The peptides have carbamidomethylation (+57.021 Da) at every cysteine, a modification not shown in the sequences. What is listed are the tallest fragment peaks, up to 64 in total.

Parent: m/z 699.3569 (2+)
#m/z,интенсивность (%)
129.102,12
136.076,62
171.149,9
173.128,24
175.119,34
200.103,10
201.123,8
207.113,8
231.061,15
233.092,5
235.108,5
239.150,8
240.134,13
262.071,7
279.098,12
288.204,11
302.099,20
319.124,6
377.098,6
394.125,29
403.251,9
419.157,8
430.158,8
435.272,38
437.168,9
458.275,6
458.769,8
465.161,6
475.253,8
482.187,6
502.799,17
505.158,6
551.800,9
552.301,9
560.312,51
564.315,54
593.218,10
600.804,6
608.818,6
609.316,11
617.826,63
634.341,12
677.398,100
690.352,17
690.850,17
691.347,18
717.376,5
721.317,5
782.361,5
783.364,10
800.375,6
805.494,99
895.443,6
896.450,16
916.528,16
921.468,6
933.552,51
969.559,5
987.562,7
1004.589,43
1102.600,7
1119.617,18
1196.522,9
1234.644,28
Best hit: YN(+0.98)DAQKLEFLR
Est. probability: 0.99
Elemental formula: C63H96N16O20
Calculated mass: 1396.6987 Da
Precursor error: +0.4 ppm
Intensity explained: 82%
Cleavages seen: 10 of 10
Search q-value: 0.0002
Species: Flavobacterium johnsoniae
Neutral mass: 1396.699 Da
Residues whose order the peaks leave open: none
Fragment annotation:
175.12: y1
288.20: y2
435.27: y3
564.32: y4
677.40: y5
805.49: y6
403.25: y6++
933.55: y7
1004.59: y8
502.80: y8++
1119.62: y9
560.31: y9++
1234.64: y10
617.83: y10++
279.10: b2
394.13: b3
465.16: b4
593.22: b5
721.32: b6
916.53: y7-NH3
458.28: y7-H2O++
458.77: y7-NH3++
987.56: y8-NH3
1102.60: y9-NH3
551.80: y9-NH3++
608.82: y10-H2O++
609.32: y10-NH3++
262.07: b2-NH3
377.10: b3-NH3
437.17: a4
690.35: prec-H2O++
690.85: prec-NH3++
200.10: int AQ
231.06: int N(+0.98)D
302.10: int N(+0.98)DA
430.16: int N(+0.98)DAQ
136.08: immonium Y
552.30: y9-NH3++ iso1
691.35: prec-NH3++ iso1

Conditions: The sample derives from Flavobacterium johnsoniae UW101. The proteins had been digested by trypsin. Recorded on Orbitrap Fusion Lumos.